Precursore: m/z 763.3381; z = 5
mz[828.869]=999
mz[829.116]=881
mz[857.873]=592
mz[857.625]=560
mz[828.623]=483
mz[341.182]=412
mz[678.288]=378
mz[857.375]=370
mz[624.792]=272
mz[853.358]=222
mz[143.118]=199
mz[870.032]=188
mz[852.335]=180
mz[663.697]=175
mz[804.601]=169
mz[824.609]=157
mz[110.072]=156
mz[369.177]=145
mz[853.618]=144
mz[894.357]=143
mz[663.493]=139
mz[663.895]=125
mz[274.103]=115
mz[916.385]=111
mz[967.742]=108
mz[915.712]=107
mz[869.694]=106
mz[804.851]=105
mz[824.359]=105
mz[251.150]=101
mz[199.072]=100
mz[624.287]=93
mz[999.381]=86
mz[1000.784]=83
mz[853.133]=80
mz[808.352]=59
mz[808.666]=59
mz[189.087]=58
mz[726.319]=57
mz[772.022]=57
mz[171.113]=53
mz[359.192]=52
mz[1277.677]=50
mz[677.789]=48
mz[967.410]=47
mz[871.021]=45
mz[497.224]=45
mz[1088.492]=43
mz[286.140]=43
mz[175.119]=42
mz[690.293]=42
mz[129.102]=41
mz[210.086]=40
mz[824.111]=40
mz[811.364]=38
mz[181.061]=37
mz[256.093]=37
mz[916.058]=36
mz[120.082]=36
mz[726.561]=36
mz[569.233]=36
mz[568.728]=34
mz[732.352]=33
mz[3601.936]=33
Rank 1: ESGIDPSQVGVHPSPGAC(cam)HLHNGDLDHFSNSDNC(cam)R (90%)
Chemical formula: C156H234N52O57S2
Cleavages seen: 9 of 34
Taxon: Homo sapiens
Precursor neutral mass: 3811.654 Da
Order not fixed by the main ion series: E1-G3, I4-V9, G10-H12, P13-S14, P15-L20, H21-D26, S29-C34
Ions assigned: imm(H) 110.072, imm(F) 120.082, y1 175.119, a2 189.087, b2-H2O 199.072, b3-H2O 256.093, b3 274.103, b4-H2O 369.177, y9++ 568.728, y9++ isotope 569.233, y21+++ 808.352, y7 852.335, y23+++ 869.694, y23+++ isotope 870.032, y15++ 894.357, y26+++ 967.410, y26+++ isotope 967.742, y8 999.381

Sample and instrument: Organism of origin: Homo sapiens. Sample details: strain: HEK293T; medium: DMEM with 10% fetal calf serum and 2 mM glutamine; method: Q Exactive, HCD, label-free. The sample was digested using trypsin. Ions fragmented via HCD.